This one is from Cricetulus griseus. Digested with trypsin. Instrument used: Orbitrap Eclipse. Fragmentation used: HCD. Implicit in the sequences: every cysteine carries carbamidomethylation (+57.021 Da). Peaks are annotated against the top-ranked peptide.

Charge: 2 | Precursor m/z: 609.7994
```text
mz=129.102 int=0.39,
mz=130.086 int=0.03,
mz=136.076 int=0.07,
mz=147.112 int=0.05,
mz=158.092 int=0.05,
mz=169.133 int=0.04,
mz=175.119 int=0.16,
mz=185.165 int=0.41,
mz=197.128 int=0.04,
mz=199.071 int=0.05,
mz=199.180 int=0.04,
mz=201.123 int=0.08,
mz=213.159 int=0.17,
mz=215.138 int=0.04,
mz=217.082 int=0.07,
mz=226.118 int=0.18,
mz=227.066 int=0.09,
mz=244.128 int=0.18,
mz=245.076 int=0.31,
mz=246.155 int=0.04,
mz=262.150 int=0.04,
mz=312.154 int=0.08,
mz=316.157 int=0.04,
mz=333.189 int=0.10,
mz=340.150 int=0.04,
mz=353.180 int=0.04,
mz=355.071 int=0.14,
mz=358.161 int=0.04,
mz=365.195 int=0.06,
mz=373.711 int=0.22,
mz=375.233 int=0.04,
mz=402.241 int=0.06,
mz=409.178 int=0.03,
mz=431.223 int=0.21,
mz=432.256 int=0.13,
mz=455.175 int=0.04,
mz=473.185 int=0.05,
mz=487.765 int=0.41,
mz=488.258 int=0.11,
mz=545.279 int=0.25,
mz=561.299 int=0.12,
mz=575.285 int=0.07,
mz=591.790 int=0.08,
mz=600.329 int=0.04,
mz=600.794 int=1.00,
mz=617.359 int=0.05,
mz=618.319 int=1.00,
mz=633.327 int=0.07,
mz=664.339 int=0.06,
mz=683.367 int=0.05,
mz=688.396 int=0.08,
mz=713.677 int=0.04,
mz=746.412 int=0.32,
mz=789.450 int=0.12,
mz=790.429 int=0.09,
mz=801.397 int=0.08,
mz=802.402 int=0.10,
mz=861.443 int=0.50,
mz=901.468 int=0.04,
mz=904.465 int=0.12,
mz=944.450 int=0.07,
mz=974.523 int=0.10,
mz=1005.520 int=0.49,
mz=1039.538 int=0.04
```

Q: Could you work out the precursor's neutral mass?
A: A neutral mass of 1217.584 Da follows from (m/z − 1.00728) × 2.

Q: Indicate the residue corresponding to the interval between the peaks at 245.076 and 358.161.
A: The gap is 113.085, which matches leucine or isoleucine (L/I), residue mass 113.084.

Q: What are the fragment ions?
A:
y1: 175.119
y2: 246.155
y3: 333.189
y4: 432.256
y5: 561.299
y6: 618.319
y7: 746.412
y7²⁺: 373.711
y8: 861.443
y8²⁺: 431.223
y9: 974.523
y9²⁺: 487.765
y10²⁺: 545.279
b2: 245.076
b3: 358.161
b4: 473.185
y1-NH3: 158.092
y3-NH3: 316.157
y7-NH3²⁺: 365.195
b2-H2O: 227.066
b3-H2O: 340.150
b4-H2O: 455.175
a2: 217.082
precursor-H2O²⁺: 600.794
internal DK: 244.128

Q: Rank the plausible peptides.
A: EDIDKGEVSAR - secure

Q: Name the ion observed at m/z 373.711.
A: m/z 373.711 = y7²⁺; the last 7 residues (KGEVSAR), charge 2+.